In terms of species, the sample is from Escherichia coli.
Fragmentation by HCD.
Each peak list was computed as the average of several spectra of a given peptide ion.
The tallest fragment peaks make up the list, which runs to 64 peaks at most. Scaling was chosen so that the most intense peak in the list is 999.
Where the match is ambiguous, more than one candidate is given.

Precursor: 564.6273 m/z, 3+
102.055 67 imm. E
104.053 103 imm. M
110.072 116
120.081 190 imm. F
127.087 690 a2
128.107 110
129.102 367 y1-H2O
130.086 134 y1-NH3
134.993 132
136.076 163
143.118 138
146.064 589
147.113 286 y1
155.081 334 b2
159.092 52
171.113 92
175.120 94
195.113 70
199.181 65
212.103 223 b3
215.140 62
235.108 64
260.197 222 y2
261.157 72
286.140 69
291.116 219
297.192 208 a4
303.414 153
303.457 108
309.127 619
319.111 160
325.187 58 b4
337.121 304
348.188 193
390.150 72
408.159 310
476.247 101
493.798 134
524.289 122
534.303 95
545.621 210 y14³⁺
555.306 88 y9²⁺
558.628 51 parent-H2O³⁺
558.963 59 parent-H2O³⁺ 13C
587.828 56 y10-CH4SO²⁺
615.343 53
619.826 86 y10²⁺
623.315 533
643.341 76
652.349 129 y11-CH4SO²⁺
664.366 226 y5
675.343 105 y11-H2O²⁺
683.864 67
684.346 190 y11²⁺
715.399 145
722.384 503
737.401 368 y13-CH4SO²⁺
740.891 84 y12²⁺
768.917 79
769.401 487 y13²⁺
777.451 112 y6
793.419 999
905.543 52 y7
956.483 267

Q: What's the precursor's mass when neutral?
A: Subtract 1.00728 from the m/z and multiply the result by 3: 1690.860 Da.

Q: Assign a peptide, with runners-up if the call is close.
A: GPGLEEGM(+15.99)KIFQELK
Conf.: 0.99